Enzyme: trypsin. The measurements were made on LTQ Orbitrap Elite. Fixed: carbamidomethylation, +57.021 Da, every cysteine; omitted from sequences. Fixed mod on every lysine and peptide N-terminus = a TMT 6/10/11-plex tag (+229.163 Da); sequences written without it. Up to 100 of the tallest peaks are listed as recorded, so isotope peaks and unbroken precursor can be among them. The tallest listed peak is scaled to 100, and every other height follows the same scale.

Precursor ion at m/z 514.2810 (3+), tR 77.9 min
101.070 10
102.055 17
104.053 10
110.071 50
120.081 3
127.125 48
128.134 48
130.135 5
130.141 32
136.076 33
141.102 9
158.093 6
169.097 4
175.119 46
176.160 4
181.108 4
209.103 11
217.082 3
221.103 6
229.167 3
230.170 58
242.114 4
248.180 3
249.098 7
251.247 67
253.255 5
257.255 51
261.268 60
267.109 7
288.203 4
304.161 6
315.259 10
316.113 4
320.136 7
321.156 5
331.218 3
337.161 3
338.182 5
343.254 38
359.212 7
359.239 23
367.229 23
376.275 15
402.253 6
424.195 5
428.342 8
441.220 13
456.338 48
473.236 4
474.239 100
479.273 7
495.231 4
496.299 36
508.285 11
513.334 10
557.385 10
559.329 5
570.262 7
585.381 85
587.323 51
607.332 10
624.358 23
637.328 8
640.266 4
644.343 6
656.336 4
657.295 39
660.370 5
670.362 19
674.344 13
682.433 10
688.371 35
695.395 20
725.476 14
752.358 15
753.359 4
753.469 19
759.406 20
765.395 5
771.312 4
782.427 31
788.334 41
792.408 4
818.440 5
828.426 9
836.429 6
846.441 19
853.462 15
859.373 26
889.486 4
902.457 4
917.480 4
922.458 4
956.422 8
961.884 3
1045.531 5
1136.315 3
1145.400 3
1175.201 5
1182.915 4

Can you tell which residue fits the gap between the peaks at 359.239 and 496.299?
The peaks are 137.060 apart, matching histidine (H) with residue mass 137.059.

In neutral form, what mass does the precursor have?
1539.821 Da, from (m/z − 1.00728) × 3.

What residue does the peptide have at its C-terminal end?
Arginine (R).

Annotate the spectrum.
Imm-Q = 101.07, Imm-E = 102.06, Imm-H = 110.07, reporter ion = 127.13, reporter ion = 128.13, reporter ion = 130.14, reporter ion = 130.14, y(1)-17 = 158.09, y(1) = 175.12, intact tag = 230.17, y(2) = 288.20, a(1) = 331.22, int. AQH = 337.16, b(1) = 359.21, y(3) = 359.24, int. SAQH = 424.20, b(2) = 474.24, y(4)-17 = 479.27, y(4) = 496.30, a(3) = 559.33, b(3) = 587.32, y(5)-17 = 607.33, y(5) = 624.36, b(4)-18 = 670.36, b(4) = 688.37, y(6) = 695.40, b(5) = 759.41, y(7)-17 = 765.40, y(7) = 782.43, a(6) = 818.44, b(6)-18 = 828.43, y(8)-17 = 836.43, b(6) = 846.44, y(8) = 853.46, a(7) = 889.49, b(7) = 917.48, b(8) = 1045.53

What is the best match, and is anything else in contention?
EDITASAQHALR
Match confidence: 99%
Another precursor seems to contribute: HYSGLDEAVYR, charge 3, m/z 513.60; its peaks: y(2) = 338.18, y(4) = 508.29, y(5) = 637.33, b(4) = 674.34, y(6) = 752.36, b(6) = 902.46, y(8) = 922.46